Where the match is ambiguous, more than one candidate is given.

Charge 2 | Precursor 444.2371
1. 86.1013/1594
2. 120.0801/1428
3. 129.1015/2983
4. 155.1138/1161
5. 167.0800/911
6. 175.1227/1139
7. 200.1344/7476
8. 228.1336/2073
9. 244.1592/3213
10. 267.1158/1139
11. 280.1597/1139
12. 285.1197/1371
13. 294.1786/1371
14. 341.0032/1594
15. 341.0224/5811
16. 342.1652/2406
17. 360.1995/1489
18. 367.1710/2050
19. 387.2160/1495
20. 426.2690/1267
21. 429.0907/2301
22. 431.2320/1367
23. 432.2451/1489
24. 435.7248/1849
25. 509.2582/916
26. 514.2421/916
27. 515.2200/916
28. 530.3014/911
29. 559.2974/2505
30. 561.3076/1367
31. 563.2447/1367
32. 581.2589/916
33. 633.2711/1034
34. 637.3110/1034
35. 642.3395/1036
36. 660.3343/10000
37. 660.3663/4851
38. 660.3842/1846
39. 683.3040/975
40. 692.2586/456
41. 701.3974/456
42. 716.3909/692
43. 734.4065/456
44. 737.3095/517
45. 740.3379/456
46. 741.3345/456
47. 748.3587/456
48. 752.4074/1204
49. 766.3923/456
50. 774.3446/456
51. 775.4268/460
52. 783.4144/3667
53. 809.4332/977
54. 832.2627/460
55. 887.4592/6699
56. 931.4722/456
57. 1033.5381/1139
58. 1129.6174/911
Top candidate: NITQHFK 0.95
PTMs: none
Elemental formula: C40H62N12O11
Precursor mass error: -7.3 ppm
Share of listed intensity explained: 35%
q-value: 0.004
From protein: DUF262 domain-containing protein (HK440_00600, A0AAE7APQ2)
Species: Helicobacter pylori
Fragment annotation: 120.0801 -> imm. F, 129.1015 -> y1-H2O, 200.1344 -> a2, 228.1336 -> b2, 294.1786 -> y2, 367.1710 -> int TQH, 387.2160 -> y6²⁺, 431.2320 -> y3, 435.7248 -> precursor-NH3²⁺, 559.2974 -> y4, 642.3395 -> y5-H2O, 660.3343 -> y5

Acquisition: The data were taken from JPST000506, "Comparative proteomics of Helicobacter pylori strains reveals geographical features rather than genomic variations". Digestion enzyme: trypsin.